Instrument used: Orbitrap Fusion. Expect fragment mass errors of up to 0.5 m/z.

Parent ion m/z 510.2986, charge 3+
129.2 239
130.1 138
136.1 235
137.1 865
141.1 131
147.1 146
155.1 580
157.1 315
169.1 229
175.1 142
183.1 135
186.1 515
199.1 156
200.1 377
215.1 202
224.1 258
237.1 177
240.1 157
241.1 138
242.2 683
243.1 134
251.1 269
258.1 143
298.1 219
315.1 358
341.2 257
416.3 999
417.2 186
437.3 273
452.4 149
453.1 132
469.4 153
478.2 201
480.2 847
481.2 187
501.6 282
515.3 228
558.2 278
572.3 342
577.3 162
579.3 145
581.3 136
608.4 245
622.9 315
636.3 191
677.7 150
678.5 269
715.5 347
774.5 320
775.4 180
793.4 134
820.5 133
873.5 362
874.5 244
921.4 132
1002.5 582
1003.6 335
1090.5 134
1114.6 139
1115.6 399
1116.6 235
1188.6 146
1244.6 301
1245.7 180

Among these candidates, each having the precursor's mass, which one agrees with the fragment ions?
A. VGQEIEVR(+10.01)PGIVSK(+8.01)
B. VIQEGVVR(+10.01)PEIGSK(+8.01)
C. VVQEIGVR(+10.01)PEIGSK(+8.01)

Option A: VGQEIEVR(+10.01)PGIVSK(+8.01).

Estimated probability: 99%
Interpreted peaks: {"137.1": "y1-H2O", "155.1": "y1", "157.1": "b2", "224.1": "y2-H2O", "242.2": "y2", "341.2": "y3", "437.3": "y8²⁺", "452.4": "b8-H2O²⁺ or y12-H2O³⁺", "501.6": "y9²⁺", "558.2": "y10²⁺", "608.4": "y6", "622.9": "y11²⁺", "715.5": "y13²⁺", "774.5": "y7", "775.4": "y7 isotope", "873.5": "y8", "874.5": "y8 isotope", "921.4": "b8", "1002.5": "y9", "1003.6": "y9 isotope", "1115.6": "y10", "1116.6": "y10 isotope", "1188.6": "b11", "1244.6": "y11", "1245.7": "y11 isotope"}